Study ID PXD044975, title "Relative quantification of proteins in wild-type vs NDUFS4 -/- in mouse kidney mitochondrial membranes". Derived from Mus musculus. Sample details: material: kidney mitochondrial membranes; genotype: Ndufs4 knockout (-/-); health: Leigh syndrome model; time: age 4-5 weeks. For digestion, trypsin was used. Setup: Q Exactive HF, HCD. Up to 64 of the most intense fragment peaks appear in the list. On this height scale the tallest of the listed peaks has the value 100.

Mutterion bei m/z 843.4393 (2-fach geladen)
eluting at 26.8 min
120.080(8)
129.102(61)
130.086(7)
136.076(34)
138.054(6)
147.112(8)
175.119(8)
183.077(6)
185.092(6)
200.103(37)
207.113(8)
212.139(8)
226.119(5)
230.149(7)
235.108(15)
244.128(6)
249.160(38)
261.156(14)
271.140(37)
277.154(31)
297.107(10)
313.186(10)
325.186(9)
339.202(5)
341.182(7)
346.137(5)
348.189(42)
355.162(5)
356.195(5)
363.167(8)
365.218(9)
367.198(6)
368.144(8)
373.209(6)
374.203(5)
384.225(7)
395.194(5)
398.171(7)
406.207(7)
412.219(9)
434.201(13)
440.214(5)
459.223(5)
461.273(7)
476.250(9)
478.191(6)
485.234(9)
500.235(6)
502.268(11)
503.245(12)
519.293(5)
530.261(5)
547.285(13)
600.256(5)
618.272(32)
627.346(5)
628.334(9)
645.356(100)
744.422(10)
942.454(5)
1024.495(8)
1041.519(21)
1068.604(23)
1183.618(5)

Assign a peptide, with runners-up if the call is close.
SGTKEDPNLVPSISNK
Chance of being right: 99%

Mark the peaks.
y1-H2O = 129.102 | y1-NH3 = 130.086 | y1 = 147.112 | y2-NH3 = 244.128 | y2 = 261.156 | PNL internal = 325.186 | y3 = 348.189 | b4-H2O = 356.195 | b4 = 374.203 | DPNL internal = 440.214 | y4 = 461.273 | b5-H2O = 485.234 | b5 = 503.245 | b6-H2O = 600.256 | b6 = 618.272 | y6-H2O = 627.346 | y6-NH3 = 628.334 | y6 = 645.356 | y7 = 744.422 | b9 = 942.454 | b10-NH3 = 1024.495 | b10 = 1041.519 | y10 = 1068.604

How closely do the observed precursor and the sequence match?
Compared with the calculated m/z (843.4389), the error amounts to +0.5 ppm.